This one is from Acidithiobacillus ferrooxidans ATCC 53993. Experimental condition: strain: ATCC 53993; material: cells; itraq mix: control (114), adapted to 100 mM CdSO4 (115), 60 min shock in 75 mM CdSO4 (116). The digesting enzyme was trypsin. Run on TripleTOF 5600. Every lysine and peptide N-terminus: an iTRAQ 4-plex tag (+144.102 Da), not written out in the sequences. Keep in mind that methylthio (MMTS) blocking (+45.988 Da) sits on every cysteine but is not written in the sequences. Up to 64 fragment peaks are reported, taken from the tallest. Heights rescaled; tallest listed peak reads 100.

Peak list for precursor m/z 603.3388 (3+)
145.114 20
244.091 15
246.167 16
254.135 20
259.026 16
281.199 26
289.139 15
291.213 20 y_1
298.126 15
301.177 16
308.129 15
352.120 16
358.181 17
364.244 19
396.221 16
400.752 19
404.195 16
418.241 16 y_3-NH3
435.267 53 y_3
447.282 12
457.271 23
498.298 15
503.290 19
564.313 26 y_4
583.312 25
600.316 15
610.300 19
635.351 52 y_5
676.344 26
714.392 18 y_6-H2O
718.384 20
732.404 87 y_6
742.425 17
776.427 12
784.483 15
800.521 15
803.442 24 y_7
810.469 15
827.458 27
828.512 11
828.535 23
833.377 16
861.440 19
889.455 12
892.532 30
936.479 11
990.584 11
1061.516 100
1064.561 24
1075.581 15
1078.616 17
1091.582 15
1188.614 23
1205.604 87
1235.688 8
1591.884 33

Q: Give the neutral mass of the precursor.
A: 1806.995 Da, which is the difference m/z − 1.00728 multiplied by 3.

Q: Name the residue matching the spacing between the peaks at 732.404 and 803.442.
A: Observed 71.038, residue mass 71.037, matched to alanine (A).

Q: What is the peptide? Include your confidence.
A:
- M[Oxidation]KLNTIAPAEGSK (0.99)

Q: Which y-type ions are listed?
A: y1, y3, y4, y5, y6 and y7.

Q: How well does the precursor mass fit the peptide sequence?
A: We calculate m/z 603.3486, so the error is -16.2 ppm.

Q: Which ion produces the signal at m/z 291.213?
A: The ion observed at m/z 291.213 is y_1. It represents the last residue (K), charge 1+.

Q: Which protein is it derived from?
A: Large ribosomal subunit protein uL15 (rplO, B5ELZ8), residues 1 to 13.